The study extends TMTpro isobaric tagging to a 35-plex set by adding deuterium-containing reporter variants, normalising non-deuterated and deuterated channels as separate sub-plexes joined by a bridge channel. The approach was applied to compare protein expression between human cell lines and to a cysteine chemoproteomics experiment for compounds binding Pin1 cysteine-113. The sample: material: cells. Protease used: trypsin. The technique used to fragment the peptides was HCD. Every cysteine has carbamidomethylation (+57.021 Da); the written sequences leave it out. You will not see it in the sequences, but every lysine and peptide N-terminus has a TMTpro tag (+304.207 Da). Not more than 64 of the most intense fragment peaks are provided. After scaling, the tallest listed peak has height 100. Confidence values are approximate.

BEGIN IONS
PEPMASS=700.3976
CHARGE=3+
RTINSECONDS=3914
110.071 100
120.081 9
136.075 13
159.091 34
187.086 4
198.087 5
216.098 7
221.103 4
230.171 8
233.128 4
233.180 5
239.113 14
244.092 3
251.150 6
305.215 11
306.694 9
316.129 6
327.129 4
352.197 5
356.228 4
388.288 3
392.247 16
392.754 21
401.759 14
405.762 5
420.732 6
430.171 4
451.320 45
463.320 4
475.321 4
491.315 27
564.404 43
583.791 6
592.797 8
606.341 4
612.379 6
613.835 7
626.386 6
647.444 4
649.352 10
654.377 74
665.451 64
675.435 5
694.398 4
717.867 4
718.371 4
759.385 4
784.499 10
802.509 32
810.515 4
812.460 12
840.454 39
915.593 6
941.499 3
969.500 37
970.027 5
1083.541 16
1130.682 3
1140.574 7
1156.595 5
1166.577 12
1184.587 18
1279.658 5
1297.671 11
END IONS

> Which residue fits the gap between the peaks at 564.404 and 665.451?
The gap is 101.047, which matches threonine (T), residue mass 101.048.

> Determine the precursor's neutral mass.
Taking the proton mass 1.00728 off the m/z and then multiplying by 3 gives 2098.171 Da.

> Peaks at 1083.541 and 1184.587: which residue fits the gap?
Gap 101.046: threonine (T), residue mass 101.048.

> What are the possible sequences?
1) SVYWENTLHTLK 99%

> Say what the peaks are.
H immonium = 110.071, Y immonium = 136.075, W immonium = 159.091, NT-H2O internal = 198.087, NT internal = 216.098, HT-H2O internal = 221.103, HT internal = 239.113, EN internal = 244.092, LH internal = 251.150, whole tag = 305.215, WE internal = 316.129, TLH internal = 352.197, b1 = 392.247, y4-H2O 2+ = 392.754, y4 2+ = 401.759, WEN internal = 430.171, y1 = 451.320, a2 = 463.320, b2 = 491.315, y2 = 564.404, a3 = 626.386, y3-H2O = 647.444, b3 = 654.377, y3 = 665.451, parent-H2O 3+ = 694.398, b9 2+ = 717.867, b9 2+ isotope = 718.371, b10-H2O 2+ = 759.385, y4-H2O = 784.499, y4 = 802.509, a4 = 812.460, b4 = 840.454, y5 = 915.593, a5 = 941.499, b5 = 969.500, b6 = 1083.541, y7 = 1130.682, a7 = 1156.595, b7-H2O = 1166.577, b7 = 1184.587, b8-H2O = 1279.658, b8 = 1297.671

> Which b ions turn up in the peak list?
b1, b2, b3, b4, b5, b6, b7, b8 and b9.